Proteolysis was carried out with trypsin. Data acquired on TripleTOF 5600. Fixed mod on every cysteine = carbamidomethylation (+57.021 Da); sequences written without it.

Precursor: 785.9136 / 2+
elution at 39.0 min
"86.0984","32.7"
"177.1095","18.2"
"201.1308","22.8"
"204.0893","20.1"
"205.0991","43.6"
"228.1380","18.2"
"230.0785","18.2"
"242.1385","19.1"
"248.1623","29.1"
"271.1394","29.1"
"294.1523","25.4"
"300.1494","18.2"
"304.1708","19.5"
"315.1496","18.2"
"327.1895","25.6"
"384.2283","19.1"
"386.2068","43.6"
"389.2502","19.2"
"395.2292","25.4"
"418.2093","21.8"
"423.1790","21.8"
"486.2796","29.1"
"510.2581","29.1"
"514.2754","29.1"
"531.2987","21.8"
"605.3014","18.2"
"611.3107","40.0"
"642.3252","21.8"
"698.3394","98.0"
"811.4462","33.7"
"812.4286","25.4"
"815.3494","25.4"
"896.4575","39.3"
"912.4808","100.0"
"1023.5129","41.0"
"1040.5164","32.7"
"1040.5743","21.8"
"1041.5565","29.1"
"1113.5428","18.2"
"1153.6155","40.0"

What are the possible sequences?
  FGVNLQTISTDFTK - 0.99

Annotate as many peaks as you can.
Imm-L/I 86.0984
b2 205.0991
internal-NL 228.1380
y2 248.1623
internal-GVN 271.1394
b3 304.1708
internal-GVNL 384.2283
y3 395.2292
b4 418.2093
y4 510.2581
b5-NH3 514.2754
b5 531.2987
y5 611.3107
b6-NH3 642.3252
y6 698.3394
y8 912.4808
y9-NH3 1023.5129
y9 1040.5164
y10 1153.6155

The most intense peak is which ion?
The ion y8 accounts for m/z 912.4808: the last 8 residues (TISTDFTK), charge 1+.

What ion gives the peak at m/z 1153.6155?
You are looking at y10 at m/z 1153.6155, which corresponds to the last 10 residues (LQTISTDFTK), charge 1+.

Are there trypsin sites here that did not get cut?
No, none.

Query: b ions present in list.
b2, b3, b4 and b5.